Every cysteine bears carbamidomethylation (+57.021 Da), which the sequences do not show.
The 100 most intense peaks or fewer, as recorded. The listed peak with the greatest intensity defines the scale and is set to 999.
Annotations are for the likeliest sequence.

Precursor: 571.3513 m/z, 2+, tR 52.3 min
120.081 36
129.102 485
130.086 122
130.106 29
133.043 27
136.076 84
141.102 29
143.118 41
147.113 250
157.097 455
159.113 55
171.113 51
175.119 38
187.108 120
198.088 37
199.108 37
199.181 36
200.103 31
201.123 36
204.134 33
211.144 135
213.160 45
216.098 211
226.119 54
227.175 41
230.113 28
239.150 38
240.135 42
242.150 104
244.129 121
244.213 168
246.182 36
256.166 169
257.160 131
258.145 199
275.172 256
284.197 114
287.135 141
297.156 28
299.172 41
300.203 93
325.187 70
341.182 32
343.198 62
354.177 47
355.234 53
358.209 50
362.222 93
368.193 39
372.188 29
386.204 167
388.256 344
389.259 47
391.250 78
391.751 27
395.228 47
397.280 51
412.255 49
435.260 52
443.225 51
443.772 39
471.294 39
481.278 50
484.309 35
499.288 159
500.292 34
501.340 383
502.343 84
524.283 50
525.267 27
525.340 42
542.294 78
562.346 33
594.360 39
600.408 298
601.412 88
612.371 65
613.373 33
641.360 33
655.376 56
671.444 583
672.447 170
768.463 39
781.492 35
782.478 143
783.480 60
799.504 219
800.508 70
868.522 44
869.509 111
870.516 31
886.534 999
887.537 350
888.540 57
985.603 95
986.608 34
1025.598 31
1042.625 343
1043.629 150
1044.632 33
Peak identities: 147.113 is y1 +K; 275.172 is y2 +Q; 388.256 is y3 +L; 501.340 is y4 +L; 600.408 is y5 +V; 671.444 is y6 +A; 799.504 is y7 +Q; 886.534 is y8 +S; 443.772 is y8 2+; 985.603 is y9 +V; 1042.625 is y10 +G; 157.097 is b2 +VG; 256.166 is b3 +V; 343.198 is b4 +S; 542.294 is b6 +QA; 641.360 is b7 +V; 130.086 is y1-NH3; 257.160 is y2-H2O; 258.145 is y2-NH3; 484.309 is y4-NH3; 782.478 is y7-NH3; 868.522 is y8-H2O; 869.509 is y8-NH3; 435.260 is y8-NH3 2+; 1025.598 is y10-NH3; 325.187 is b4-H2O; 524.283 is b6-H2O; 525.267 is b6-NH3; 129.102 is a2; 562.346 is precursor-H2O 2+; 143.118 is internal AV-CO; 159.113 is internal VS-CO; 171.113 is internal AV; 187.108 is internal VS; 198.088 is internal SQ-H2O; 199.181 is internal LL-CO; 200.103 is internal QA; 213.160 is internal VL; 216.098 is internal SQ; 226.119 is internal GVS-H2O; 227.175 is internal LL; 242.150 is internal LQ; 244.129 is internal GVS; 284.197 is internal AVL; 287.135 is internal SQA; 299.172 is internal QAV; 355.234 is internal LLQ; 372.188 is internal GVSQ; 386.204 is internal VSQA; 397.280 is internal AVLL; 412.255 is internal QAVL; 130.106 is a2 isotope; 389.259 is y3 isotope; 502.343 is y4 isotope; 601.412 is y5 isotope; 672.447 is y6 isotope; 783.480 is y7-NH3 isotope; 800.508 is y7 isotope; 870.516 is y8-NH3 isotope; 887.537 is y8 isotope; 888.540 is y8 2nd isotope; 986.608 is y9 isotope; 1043.629 is y10 isotope; 1044.632 is y10 2nd isotope
Candidates, best first:
1) VGVSQAVLLQK, 0.99
Modifications: none
Calculated monoisotopic mass: 1140.6867 Da
Share of listed intensity explained: 82%
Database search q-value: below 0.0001
Taxon: Entamoeba histolytica

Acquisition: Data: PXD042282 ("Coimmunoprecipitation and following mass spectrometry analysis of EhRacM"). Sample: Entamoeba histolytica HM-1:IMSS. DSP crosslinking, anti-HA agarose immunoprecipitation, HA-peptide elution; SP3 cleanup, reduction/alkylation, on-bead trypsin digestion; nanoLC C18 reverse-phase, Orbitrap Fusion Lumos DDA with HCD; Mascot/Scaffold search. Recorded for this sample: strain: HM-1:IMSS; material: trophozoites; genotype: HA-EhRacM overexpression; treatment: DSP crosslinking; medium: BIS medium; extract: anti-HA co-immunoprecipitation eluate. Digested with trypsin. Instrument | Orbitrap Fusion Lumos.